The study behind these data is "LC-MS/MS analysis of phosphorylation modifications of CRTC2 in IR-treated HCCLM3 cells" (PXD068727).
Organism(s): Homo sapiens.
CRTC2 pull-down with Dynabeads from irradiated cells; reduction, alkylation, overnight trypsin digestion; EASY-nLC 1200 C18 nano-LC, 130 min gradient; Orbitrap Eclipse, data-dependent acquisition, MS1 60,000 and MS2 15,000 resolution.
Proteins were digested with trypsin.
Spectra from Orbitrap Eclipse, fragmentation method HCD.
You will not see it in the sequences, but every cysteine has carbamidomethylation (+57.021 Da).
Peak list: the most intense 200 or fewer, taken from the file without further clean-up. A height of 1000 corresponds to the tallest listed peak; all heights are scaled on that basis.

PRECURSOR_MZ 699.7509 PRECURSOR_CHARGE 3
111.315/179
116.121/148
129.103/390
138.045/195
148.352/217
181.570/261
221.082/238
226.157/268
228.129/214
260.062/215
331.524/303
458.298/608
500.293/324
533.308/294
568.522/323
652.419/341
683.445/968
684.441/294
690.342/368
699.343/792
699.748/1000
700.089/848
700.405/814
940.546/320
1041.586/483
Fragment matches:
* 129.10 = y1-H2O+
* 458.30 = y4+
* 533.31 = b4+
* 683.45 = y6+
* 699.75 = prec+++
* 700.09 = prec+++ isotope
* 940.55 = y8+
* 1041.59 = y9+
Interpretation: KFEKPVLTLTEQPKPLTK
Conf.: 0.90
Molecular formula: C98H165N23O27
Intensity explained: 47%
Backbone bonds with an ion: 5 of 17
Protein's organism: Homo sapiens
Observed mass: 2096.231 Da
Order taken from the database: K1-K4, P5-L9, E11-Q12, P13-K14, P15-K18